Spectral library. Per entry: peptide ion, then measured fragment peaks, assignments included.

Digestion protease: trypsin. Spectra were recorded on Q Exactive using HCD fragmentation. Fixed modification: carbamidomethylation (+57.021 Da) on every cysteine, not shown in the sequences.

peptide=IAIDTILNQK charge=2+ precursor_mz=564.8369
84.05,35 [immonium Q-NH3]
84.08,26 [immonium K-NH3]
86.10,1000 [immonium L/I]
86.10,18
86.11,13
87.06,17 [immonium N]
101.07,38 [immonium Q]
102.06,29
110.07,15
120.08,109
127.09,21
129.10,62 [y1-H2O]
130.09,14 [y1-NH3]
131.08,42
136.08,28
143.12,43
147.11,28 [y1]
157.13,248 [a2]
159.08,23
159.09,13
171.11,52
173.13,155
175.12,51
183.11,13
183.15,13
185.13,292 [b2]
185.16,24
187.14,21 [int(TI-CO)]
197.13,13 [int(TI-H2O)]
199.18,44 [int(IL-CO)]
201.12,183 [int(ID-CO)]
204.13,34
211.14,12
213.16,15
215.14,21 [int(TI)]
217.08,13 [int(DT)]
217.13,21
226.12,16
227.18,27 [int(IL)]
229.12,47 [int(ID)]
242.15,28
244.17,12
253.19,14
258.15,17 [y2-NH3]
269.19,14
275.17,19 [y2]
284.20,23
298.21,16 [b3]
300.16,22 [int(AID)]
312.15,20 [int(IDT-H2O)]
313.19,12
314.21,65
315.13,13
319.16,21
325.19,12
330.17,28 [int(IDT)]
357.18,12
371.19,15
372.19,23 [y3-NH3]
383.19,13
389.21,66 [y3]
390.20,35
401.20,14 [int(AIDT)]
413.24,14 [b4]
437.21,22
443.25,16 [int(IDTI)]
448.67,12
449.17,17
463.77,16 [y8-H2O(2+)]
485.27,12 [y4-NH3]
496.28,18 [b5-H2O]
501.26,14
502.30,76 [y4]
503.29,31
514.29,14 [b5]
542.57,12
543.33,18
560.32,21
574.32,58
597.34,19
615.38,31 [y5]
672.37,15
685.35,36
688.38,27
702.38,56
716.43,72 [y6]
758.42,17
787.44,12
813.45,18 [y7-H2O]
815.46,85
830.44,51
831.46,134 [y7]
870.45,18
871.50,15
873.40,15
928.55,43
943.52,36
944.54,115 [y8]
983.53,12
1015.58,63 [y9]
Probability: 0.90
Alternative assignments: IAIDTIINQK - 0.10